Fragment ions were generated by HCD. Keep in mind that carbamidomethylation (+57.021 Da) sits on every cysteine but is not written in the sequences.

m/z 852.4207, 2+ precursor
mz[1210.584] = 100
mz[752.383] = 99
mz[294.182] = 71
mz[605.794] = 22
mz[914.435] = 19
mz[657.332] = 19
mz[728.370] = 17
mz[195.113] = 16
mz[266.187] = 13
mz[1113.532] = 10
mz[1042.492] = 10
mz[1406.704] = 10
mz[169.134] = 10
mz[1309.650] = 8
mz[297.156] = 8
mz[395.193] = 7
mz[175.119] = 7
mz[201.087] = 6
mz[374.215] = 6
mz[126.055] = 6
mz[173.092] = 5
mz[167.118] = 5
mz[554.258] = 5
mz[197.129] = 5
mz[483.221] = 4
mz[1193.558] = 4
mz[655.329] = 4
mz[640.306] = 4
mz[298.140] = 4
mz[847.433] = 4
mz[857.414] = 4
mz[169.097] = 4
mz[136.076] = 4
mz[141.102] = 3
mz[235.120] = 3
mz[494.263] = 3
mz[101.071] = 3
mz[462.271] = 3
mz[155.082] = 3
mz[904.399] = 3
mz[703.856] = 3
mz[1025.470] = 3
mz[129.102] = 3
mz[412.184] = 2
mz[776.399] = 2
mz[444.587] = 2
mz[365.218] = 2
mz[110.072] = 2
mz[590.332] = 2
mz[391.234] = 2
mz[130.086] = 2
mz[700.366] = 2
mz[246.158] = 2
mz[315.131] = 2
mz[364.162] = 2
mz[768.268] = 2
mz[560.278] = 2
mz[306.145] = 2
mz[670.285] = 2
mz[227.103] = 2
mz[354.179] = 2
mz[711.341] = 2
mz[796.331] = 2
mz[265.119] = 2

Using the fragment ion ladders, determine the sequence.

The 2+ precursor at m/z 852.4207 corresponds to a neutral mass of 1702.827 Da.

y series read C-terminus first; origin at water plus a proton (19.018):
y1 175.119: +156.101 = R
y2 246.158: +71.039 = A
y3 374.215: +128.057 = Q
y? 560.278: +186.063 = a gap that may be W, or A + D, or E + G (this step gives no order)
y? 657.332: +97.054 = P
y? 728.370: +71.038 = A
y? 857.414: +129.044 = E
y? 914.435: +57.021 = G
y? 1042.492: +128.057 = Q
y? 1113.532: +71.040 = A
y? 1210.584: +97.052 = P
y? 1309.650: +99.066 = V
y? 1406.704: +97.054 = P
Going from the last y ion to the whole peptide (MH+): 297.13 = a gap, not read here

Series: b; read from: N-terminus; start: a proton (1.007):
b2 201.087: +200.080 = a gap that may be A + E (this step gives no order)
b3 298.140: +97.053 = P
b4 395.193: +97.053 = P
b5 494.263: +99.070 = V
b? 847.433: +353.170 = a gap, not read here

Result: {200.080}PPVPAQGEAP{186.063}QAR, incomplete where a mass is shown.

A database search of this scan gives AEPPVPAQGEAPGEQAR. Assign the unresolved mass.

200.080: AE, 200.080 by calculation
186.063: GE, 186.064 by calculation
Calculated mass 1702.827 Da; observed 1702.827 Da.

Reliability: 0.99
Fragment assignments: Q immonium 101.071, internal-PA-CO 141.102, internal-PG 155.082, internal-PP-CO 167.118, internal-PA 169.097, internal-PV-CO 169.134, a2 173.092, y1 175.119, internal-PP 195.113, internal-PV 197.129, b2 201.087, internal-EP 227.103, y2 246.158, internal-PPV 294.182, internal-PAQ 297.156, b3 298.140, internal-QGE 315.131, internal-PAQG 354.179, internal-PVPA 365.218, y3 374.215, internal-PPVP 391.234, b4 395.193, internal-PGEQ 412.184, internal-PPVPA 462.271, internal-PAQGE 483.221, b5 494.263, internal-PAQGEA 554.258, y5 560.278, internal-PPVPAQ 590.332, y12++ 605.794, y6-NH3 640.306, y13++ 655.329, y6 657.332, y14++ 703.856, y7-NH3 711.341, y7 728.370, y15++ 752.383, b9 847.433, y8 857.414, y9 914.435, y10-NH3 1025.470, y10 1042.492, y11 1113.532, y12-NH3 1193.558, y12 1210.584, y13 1309.650, y14 1406.704